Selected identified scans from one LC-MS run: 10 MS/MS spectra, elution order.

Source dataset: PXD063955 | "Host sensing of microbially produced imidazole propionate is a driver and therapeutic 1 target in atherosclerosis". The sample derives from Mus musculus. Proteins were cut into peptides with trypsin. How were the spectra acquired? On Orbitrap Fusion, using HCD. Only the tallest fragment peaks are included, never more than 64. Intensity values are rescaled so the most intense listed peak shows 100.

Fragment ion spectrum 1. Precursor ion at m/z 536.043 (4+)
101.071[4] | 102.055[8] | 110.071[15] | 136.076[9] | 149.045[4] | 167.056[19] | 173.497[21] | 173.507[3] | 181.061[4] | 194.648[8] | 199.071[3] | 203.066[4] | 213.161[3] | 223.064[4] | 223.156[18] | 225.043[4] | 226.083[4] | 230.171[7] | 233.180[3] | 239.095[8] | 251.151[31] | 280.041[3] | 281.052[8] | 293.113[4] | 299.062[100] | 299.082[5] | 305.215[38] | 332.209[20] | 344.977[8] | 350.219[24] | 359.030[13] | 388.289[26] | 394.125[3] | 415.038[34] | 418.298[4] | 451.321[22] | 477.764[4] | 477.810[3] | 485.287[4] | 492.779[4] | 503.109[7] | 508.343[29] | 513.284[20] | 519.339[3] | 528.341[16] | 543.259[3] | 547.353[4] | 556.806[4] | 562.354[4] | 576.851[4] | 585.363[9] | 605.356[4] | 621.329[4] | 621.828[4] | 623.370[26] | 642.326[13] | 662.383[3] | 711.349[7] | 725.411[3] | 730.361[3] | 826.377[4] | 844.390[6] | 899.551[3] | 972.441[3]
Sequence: HLVYESDQNK[TMTpro]DGK[TMTpro] (0.99)
Peak annotations: {"imm Q": 101.071, "imm E": 102.055, "imm H": 110.071, "imm Y": 136.076, "internal-SD": 203.066, "internal-LV": 213.161, "a2": 223.156, "b2": 251.151, "internal-YE": 293.113, "tag ion": 305.215, "b3-H2O": 332.209, "b3": 350.219, "y1": 451.321, "a4": 485.287, "y2": 508.343, "b4": 513.284, "y4-H2O^2": 519.339, "y4^2": 528.341, "internal-NK[TMTpro]": 547.353, "y5-NH3^2": 576.851, "y5^2": 585.363, "y3-H2O": 605.356, "y3": 623.370, "b5": 642.326, "internal-NK[TMTpro]D": 662.383, "b6-H2O": 711.349, "b7-H2O": 826.377, "b7": 844.390, "b8": 972.441}

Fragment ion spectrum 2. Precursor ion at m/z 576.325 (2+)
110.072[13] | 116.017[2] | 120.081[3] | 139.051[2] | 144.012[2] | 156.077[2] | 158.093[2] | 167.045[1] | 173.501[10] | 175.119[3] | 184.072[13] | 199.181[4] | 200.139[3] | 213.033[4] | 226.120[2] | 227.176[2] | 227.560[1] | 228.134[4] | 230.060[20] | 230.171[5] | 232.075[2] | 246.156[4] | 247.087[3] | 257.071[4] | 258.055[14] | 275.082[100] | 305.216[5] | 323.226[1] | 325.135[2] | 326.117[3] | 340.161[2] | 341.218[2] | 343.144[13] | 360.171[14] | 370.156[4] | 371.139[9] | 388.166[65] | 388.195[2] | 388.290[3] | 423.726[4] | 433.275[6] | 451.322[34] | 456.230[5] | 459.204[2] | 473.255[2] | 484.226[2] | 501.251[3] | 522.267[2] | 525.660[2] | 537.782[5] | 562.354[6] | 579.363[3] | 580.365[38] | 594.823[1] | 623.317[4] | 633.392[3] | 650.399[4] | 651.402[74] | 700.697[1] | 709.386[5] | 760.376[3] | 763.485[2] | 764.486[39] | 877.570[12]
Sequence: C[Carbamidomethyl]NLLAEK[TMTpro] (0.99)
Peak annotations: {"internal-LL-CO": 199.181, "internal-NL-CO": 200.139, "internal-LL": 227.176, "internal-NL": 228.134, "a2": 247.087, "b2-H2O": 257.071, "b2-NH3": 258.055, "b2": 275.082, "tag ion": 305.216, "internal-NLL": 341.218, "a3": 360.171, "b3-H2O": 370.156, "b3-NH3": 371.139, "b3": 388.166, "y1": 451.322, "a4": 473.255, "b4-NH3": 484.226, "b4": 501.251, "y2-H2O": 562.354, "y2": 580.365, "y3-H2O": 633.392, "y3": 651.402, "y4": 764.486, "y5": 877.570}

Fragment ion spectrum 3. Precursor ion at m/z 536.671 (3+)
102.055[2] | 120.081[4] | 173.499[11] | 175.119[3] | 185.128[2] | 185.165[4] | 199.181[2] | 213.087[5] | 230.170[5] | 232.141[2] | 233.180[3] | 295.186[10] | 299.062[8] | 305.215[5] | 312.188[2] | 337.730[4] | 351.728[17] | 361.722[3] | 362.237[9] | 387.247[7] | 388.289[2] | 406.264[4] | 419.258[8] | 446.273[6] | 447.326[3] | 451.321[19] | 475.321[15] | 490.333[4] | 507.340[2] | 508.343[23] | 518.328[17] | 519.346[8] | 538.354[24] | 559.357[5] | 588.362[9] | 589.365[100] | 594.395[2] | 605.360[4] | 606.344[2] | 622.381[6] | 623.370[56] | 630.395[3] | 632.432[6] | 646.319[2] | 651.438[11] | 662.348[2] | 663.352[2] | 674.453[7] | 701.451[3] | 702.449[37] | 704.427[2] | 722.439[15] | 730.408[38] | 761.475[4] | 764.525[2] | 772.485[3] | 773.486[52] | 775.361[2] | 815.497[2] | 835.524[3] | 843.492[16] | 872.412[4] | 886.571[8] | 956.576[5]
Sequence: [TMTpro]-NVPDIIISK[TMTpro] via the M+1 peak (0.99)
Peak annotations: {"tag ion": 305.215, "b1": 419.258, "y1": 451.321, "a2": 490.333, "b2": 518.328, "y2": 538.354, "y3": 651.438, "b4": 730.408, "y4": 764.525, "a5": 815.497, "b5": 843.492, "b6": 956.576}

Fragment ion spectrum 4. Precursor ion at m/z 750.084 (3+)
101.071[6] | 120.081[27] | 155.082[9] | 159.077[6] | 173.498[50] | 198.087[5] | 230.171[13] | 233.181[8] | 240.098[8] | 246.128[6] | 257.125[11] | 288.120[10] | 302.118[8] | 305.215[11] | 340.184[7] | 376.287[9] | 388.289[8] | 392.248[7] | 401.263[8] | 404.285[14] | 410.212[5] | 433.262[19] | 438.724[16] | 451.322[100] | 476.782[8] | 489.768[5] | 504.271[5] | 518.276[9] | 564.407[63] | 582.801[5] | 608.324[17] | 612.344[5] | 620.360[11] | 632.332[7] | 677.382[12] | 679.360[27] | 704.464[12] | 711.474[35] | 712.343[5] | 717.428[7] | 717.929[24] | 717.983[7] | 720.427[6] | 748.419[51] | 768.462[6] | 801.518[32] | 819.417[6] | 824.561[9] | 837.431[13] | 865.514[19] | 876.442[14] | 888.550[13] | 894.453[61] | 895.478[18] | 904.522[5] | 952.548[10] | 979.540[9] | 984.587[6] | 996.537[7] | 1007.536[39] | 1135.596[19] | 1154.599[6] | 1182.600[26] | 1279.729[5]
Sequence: [TMTpro]-SSEAASGIQQC[Carbamidomethyl]LFLK[TMTpro] via the M+1 peak (0.99)
Peak annotations: {"imm Q": 101.071, "imm F": 120.081, "internal-AS": 159.077, "internal-QQ": 257.125, "internal-SEA": 288.120, "tag ion": 305.215, "b1": 392.248, "y1": 451.322, "y2": 564.407, "b3": 608.324, "y7-NH3^2": 612.344, "b4": 679.360, "y3": 711.474, "b6-H2O": 819.417, "y4": 824.561, "b6": 837.431, "b7-H2O": 876.442, "b7": 894.453, "a8": 979.540, "y5": 984.587, "b8": 1007.536, "b9": 1135.596}

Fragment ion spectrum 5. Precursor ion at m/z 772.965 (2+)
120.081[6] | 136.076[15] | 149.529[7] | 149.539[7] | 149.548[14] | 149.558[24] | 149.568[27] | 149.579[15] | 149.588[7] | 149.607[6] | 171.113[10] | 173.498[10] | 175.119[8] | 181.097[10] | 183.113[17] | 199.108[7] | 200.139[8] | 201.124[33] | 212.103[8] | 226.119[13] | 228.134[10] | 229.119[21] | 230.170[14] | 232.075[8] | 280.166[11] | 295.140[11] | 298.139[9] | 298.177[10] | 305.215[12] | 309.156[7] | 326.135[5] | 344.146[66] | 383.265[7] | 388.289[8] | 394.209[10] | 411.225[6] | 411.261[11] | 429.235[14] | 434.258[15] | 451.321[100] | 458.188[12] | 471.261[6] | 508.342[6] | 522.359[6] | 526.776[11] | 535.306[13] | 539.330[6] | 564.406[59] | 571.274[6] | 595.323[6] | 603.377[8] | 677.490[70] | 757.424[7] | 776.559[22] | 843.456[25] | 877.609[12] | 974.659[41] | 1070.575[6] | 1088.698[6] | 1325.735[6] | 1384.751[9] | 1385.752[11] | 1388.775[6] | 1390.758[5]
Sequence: LDDINPTVLIK[TMTpro] (0.99)
Peak annotations: {"internal-PT-CO": 171.113, "internal-PT-H2O": 181.097, "internal-PT": 199.108, "internal-IN-CO": 200.139, "a2": 201.124, "internal-NP": 212.103, "internal-IN": 228.134, "b2": 229.119, "internal-PTV-H2O": 280.166, "internal-PTV": 298.177, "tag ion": 305.215, "b3-H2O": 326.135, "b3": 344.146, "internal-PTVL": 411.261, "y1": 451.321, "internal-DDIN": 458.188, "y2": 564.406, "b5": 571.274, "y3": 677.490, "y4": 776.559, "y5": 877.609, "y6": 974.659, "y7": 1088.698}

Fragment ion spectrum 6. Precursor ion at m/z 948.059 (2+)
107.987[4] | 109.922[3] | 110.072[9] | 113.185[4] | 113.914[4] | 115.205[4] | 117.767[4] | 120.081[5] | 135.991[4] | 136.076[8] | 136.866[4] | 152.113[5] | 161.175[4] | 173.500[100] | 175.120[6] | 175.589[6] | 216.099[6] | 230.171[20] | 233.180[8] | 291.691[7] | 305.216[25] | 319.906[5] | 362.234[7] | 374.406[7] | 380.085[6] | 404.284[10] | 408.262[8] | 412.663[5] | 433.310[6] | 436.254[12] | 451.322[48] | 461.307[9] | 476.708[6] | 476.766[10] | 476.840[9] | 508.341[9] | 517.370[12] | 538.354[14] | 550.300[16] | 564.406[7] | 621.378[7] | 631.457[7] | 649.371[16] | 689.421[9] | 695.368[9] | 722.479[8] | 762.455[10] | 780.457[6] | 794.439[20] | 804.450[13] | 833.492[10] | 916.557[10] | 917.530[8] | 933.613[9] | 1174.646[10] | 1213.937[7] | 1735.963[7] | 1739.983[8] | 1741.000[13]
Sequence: [TMTpro]-GVVQ[Deamidated]DLQQAISK[TMTpro] (0.98)
Peak annotations: {"tag ion": 305.216, "b1": 362.234, "a2": 433.310, "y1": 451.322, "b2": 461.307, "y2": 538.354, "b4": 689.421, "y4": 722.479, "b5": 804.450, "b6": 917.530}

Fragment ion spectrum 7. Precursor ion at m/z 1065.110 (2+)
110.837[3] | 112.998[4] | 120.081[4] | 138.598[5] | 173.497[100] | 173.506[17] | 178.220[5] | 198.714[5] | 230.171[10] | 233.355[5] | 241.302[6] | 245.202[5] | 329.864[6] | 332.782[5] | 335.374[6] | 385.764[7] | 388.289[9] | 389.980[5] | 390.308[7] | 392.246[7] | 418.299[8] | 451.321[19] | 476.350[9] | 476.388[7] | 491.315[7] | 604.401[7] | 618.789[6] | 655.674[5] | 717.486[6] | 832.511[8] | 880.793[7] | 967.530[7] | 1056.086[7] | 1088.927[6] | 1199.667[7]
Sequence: [TMTpro]-SVLLDLTDSNVESK[TMTpro] via the M+1 peak (0.99)
Peak annotations: {"b1": 392.246, "y1": 451.321, "b2": 491.315, "b3": 604.401, "b4": 717.486, "b5": 832.511, "y6": 967.530, "p-NH3^2": 1056.086}

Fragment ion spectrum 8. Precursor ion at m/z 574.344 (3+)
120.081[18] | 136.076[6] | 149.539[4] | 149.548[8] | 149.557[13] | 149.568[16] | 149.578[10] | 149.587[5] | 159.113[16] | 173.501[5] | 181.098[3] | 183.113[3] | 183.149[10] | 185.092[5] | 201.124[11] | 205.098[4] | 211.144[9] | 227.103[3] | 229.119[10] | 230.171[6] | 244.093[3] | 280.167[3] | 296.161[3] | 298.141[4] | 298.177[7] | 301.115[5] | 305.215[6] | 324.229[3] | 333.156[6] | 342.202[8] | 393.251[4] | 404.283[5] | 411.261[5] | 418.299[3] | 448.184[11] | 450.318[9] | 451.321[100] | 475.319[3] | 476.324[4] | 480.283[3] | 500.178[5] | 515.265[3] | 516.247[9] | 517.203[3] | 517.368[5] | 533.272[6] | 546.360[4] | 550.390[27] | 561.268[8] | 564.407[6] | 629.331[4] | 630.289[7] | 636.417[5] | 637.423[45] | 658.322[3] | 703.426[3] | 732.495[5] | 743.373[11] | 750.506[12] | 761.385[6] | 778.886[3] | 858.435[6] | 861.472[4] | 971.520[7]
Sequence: FGQDIISPLLSVK[TMTpro] (0.99)
Peak annotations: {"imm F": 120.081, "internal-IS-H2O": 183.113, "internal-PL-CO": 183.149, "internal-SP": 185.092, "internal-IS": 201.124, "b2": 205.098, "internal-PL": 211.144, "internal-DI": 229.119, "internal-QD": 244.093, "internal-ISP-H2O": 280.167, "internal-ISP": 298.177, "internal-GQD": 301.115, "tag ion": 305.215, "internal-PLL": 324.229, "b3": 333.156, "internal-DII": 342.202, "internal-IISP": 411.261, "b4": 448.184, "y1": 451.321, "a5": 533.272, "y2": 550.390, "b5": 561.268, "y3": 637.423, "y4-H2O": 732.495, "b7-H2O": 743.373, "y4": 750.506, "b7": 761.385, "b8": 858.435, "b9": 971.520}

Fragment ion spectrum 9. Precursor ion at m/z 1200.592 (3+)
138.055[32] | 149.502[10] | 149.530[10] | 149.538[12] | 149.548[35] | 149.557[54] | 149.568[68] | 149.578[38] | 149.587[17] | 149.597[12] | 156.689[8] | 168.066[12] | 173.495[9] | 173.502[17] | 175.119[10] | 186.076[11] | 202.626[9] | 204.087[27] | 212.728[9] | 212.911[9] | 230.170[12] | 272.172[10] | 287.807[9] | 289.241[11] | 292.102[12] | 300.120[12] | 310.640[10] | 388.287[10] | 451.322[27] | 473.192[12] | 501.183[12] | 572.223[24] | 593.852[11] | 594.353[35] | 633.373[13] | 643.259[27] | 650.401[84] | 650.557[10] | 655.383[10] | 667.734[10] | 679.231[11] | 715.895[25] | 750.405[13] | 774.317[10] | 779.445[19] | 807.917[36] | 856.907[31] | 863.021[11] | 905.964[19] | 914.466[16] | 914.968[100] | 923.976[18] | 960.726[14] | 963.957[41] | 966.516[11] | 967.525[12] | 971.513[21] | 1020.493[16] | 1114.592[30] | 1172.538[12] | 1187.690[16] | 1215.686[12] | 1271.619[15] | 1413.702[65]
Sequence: [TMTpro]-K[TMTpro]TSFDQDS[Phospho]DVDIFPSDFTSEPPALPR (0.98)
Peak annotations: {"y1": 175.119, "y2": 272.172, "internal-PSD": 300.120, "b5^2": 594.353, "y6-NH3": 633.373, "y6": 650.401, "b7^2": 715.895, "b8-H3PO4^2": 750.405, "y7": 779.445, "b9-H3PO4^2": 807.917, "b9^2": 856.907, "b11-H3PO4^2": 914.968, "b11^2": 963.957, "y9": 967.525, "b12-H3PO4^2": 971.513, "b12^2": 1020.493, "y10": 1114.592, "b5": 1187.690, "y13": 1413.702}

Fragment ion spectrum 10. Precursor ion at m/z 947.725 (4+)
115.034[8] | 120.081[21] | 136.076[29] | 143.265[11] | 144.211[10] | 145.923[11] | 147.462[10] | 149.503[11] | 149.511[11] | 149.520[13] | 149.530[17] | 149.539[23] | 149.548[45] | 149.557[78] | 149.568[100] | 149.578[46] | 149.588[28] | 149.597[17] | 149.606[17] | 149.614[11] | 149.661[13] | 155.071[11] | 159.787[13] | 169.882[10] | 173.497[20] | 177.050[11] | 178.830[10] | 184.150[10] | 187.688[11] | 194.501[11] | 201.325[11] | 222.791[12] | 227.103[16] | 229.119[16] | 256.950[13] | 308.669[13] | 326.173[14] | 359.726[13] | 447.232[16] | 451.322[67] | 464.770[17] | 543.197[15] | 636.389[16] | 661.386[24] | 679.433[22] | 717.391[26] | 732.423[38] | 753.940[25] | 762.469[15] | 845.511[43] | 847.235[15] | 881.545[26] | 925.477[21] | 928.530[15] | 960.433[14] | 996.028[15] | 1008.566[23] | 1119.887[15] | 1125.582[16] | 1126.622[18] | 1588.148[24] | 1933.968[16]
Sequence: [TMTpro]-EQVALYVDLDDIAEDDPELVDSIC[Carbamidomethyl]ENAK[TMTpro] via the M+1 peak (0.90)
Peak annotations: {"imm Y": 136.076, "y1": 451.322, "y3": 636.389, "b3": 661.386, "b4": 732.423, "b5": 845.511, "y5": 925.477, "b6": 1008.566, "y7": 1125.582}